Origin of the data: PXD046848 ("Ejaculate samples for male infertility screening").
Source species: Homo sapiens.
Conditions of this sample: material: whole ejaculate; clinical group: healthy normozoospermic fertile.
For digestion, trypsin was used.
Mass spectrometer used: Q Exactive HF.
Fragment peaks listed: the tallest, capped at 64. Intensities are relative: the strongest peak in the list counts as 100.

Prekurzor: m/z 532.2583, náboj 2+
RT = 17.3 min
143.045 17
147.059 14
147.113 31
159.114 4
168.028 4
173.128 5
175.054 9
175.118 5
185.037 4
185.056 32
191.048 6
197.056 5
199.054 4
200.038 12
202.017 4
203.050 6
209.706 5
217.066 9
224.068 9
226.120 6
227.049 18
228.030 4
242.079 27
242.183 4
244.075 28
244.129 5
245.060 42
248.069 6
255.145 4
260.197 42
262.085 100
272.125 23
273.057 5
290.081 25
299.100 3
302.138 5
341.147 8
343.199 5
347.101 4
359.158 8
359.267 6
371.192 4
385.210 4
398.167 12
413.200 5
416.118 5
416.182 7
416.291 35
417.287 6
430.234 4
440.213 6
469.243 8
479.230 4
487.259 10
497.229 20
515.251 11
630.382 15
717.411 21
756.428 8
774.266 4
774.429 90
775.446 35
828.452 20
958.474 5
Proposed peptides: {"DC[+71.0371]GSVDGVIK": "leaning, 75%", "something unlisted": "doubtful, 25%"}
Observed mass: 1062.502 Da
Peaks accounted for:
- 147.113: y1
- 226.120: internal-GSV-H2O
- 244.129: internal-GSV
- 260.197: y2
- 262.085: a2
- 272.125: internal-VDG
- 290.081: b2
- 347.101: b3
- 359.158: internal-GSVD
- 359.267: y3
- 371.192: internal-VDGV
- 385.210: internal-DGVI
- 416.118: b4-H2O
- 416.291: y4
- 630.382: y6
- 717.411: y7
- 756.428: y8-H2O
- 774.429: y8